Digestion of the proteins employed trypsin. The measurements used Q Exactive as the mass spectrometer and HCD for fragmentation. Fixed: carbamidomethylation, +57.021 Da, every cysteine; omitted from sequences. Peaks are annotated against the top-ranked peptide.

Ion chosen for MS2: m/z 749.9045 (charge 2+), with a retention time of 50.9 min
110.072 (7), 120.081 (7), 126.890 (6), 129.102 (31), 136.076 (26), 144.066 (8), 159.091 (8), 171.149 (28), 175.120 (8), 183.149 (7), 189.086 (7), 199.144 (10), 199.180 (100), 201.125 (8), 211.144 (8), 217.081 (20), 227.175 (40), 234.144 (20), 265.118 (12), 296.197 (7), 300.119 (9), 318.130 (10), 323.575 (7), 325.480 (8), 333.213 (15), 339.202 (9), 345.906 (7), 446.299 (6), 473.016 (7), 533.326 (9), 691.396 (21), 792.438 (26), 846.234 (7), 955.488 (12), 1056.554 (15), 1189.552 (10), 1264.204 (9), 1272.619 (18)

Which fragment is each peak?
y2 +SK 234.144
y3 +V 333.213
y4 +I 446.299
y5 +S 533.326
y7 +GT 691.396
y8 +T 792.438
y10 +TY 1056.554
y12 +SE 1272.619
b2 +LL 227.175
y1-H2O 129.102
b3-H2O 296.197
a2 199.180
internal TS 189.086
internal SE 217.081
internal TY 265.118
internal SET-H2O 300.119
internal SET 318.130
imm Y 136.076

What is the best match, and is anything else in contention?
1) LLSETYTGTSIVSK, probability 0.99